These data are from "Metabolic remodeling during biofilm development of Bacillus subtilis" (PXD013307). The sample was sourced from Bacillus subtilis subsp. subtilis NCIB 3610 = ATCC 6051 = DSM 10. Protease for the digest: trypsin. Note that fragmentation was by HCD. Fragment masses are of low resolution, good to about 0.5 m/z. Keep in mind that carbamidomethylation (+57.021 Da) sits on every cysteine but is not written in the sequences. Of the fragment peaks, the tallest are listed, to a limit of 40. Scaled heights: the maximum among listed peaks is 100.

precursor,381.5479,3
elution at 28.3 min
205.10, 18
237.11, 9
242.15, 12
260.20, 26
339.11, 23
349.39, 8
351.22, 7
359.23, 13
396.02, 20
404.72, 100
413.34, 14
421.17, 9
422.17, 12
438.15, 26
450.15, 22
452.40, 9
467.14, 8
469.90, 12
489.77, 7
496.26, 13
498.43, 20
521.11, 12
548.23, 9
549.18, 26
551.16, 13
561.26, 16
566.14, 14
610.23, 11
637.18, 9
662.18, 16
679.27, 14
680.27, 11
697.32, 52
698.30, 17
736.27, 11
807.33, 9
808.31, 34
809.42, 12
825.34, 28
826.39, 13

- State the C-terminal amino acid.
  Lysine, K.

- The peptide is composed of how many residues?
  10 amino acid residues.

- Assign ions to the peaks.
  260.20 -> y2 +IK; 359.23 -> y3 +V; 496.26 -> y4 +H; 610.23 -> y5 +N; 697.32 -> y6 +S; 349.39 -> y6^2; 825.34 -> y7 +Q; 413.34 -> y7^2; 469.90 -> y8^2 +L; 498.43 -> y9^2 +G; 205.10 -> b2 +FG; 242.15 -> y2-H2O; 404.72 -> y7-H2O^2 or y7-NH3^2; 698.30 -> y6+i; 826.39 -> y7+i

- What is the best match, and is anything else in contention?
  {"FGLQSNHVIK": "confident"}

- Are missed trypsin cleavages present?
  Count: 0.

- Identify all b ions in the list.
  b2.